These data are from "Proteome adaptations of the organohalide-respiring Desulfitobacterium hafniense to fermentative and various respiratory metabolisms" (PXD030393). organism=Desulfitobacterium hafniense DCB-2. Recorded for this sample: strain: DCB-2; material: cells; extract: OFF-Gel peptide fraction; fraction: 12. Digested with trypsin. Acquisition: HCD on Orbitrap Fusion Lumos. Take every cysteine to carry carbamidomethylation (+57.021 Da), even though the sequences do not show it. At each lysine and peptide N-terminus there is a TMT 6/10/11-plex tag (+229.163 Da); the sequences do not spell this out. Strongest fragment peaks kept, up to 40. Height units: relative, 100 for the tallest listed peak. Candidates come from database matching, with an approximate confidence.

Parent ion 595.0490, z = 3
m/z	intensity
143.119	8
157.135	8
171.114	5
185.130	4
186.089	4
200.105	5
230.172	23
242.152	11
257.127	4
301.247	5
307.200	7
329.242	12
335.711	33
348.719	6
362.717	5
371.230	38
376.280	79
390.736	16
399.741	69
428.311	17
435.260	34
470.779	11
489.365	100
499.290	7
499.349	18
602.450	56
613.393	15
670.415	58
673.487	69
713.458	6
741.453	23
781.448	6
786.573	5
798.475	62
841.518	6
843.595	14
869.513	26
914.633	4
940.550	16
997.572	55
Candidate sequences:
1. VVANGAGAAGIAIIK (very strong, 99%)
Mods: only the fixed ones | Elemental formula: C75[13C]8H145N19[15N]2O21 | Calculated mass: 1782.1133 Da | Error: +6.7 ppm | Share of listed intensity explained: 76% | Bond coverage: 14 of 14 | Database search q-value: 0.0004 | Protein's organism: Desulfitobacterium hafniense | Observed mass: 1782.125 Da | Order not shown by the fragments: none
Peak identities:
143.119	8	VA-CO internal
157.135	8	IA-CO internal
171.114	5	VA internal
185.130	4	IA internal
186.089	4	AN internal
200.105	5	AGA internal
230.172	23	tag ion
242.152	11	AGI internal
257.127	4	GAGA internal
301.247	5	a1
307.200	7	?
329.242	12	b1
335.711	33	?
348.719	6	?
362.717	5	?
371.230	38	?
376.280	79	y1
390.736	16	?
399.741	69	?
428.311	17	b2
435.260	34	?
470.779	11	?
489.365	100	y2
499.290	7	?
499.349	18	b3
602.450	56	y3
613.393	15	b4
670.415	58	b5
673.487	69	y4
713.458	6	a6
741.453	23	b6
781.448	6	b7-NH3
786.573	5	y5
798.475	62	b7
841.518	6	a8
843.595	14	y6
869.513	26	b8
914.633	4	y7
940.550	16	b9
997.572	55	b10